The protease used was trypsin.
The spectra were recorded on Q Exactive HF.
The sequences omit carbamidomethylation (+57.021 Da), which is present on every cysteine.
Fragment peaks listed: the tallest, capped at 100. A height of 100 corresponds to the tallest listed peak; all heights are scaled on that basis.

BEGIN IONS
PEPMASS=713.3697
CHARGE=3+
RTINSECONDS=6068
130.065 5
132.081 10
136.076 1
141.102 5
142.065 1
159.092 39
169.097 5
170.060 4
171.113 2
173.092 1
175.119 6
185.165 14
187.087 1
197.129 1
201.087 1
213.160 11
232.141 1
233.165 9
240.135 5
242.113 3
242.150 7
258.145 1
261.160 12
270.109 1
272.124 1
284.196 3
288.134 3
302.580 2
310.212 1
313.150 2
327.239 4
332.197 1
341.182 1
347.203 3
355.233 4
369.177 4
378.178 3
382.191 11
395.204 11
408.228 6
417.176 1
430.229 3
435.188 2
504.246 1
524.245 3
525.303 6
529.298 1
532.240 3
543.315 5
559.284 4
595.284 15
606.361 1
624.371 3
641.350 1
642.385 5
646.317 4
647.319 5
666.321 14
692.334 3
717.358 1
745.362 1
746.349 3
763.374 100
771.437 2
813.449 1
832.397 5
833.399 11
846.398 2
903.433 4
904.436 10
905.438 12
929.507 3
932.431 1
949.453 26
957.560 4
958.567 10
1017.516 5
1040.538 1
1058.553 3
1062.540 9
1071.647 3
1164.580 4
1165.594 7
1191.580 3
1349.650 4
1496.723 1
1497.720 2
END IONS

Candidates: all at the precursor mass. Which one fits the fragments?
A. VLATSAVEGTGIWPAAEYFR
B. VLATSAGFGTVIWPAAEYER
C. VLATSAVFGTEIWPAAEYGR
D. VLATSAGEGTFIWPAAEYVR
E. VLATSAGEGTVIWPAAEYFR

The peptide is VLATSAVFGTEIWPAAEYGR (C). A count of matched b and y ions gives 8 for A, 4 for B, 17 for C, 4 for D and 4 for E.

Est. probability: 0.99
Marked peaks:
  136.076 Y immonium
  141.102 internal PA-CO
  159.092 W immonium
  169.097 internal PA
  171.113 internal AV
  173.092 internal AT
  175.119 y1
  185.165 a2
  201.087 internal AE
  213.160 b2
  232.141 y2
  240.135 internal PAA
  258.145 internal SAV
  272.124 internal AAE
  284.196 b3
  369.177 internal PAAE
  378.178 y3-NH3
  382.191 y7^2+
  395.204 y3
  435.188 internal FGTE
  524.245 y4
  525.303 b6-H2O
  532.240 internal PAAEY
  543.315 b6
  595.284 y5
  624.371 b7-H2O
  642.385 b7
  666.321 y6
  745.362 y7-H2O
  746.349 y7-NH3
  763.374 y7
  771.437 b8-H2O
  929.507 b10-H2O
  932.431 y8-NH3
  949.453 y8
  1058.553 b11-H2O
  1062.540 y9
  1191.580 y10
  1349.650 y12
  1496.723 y13
  1497.720 y13 13C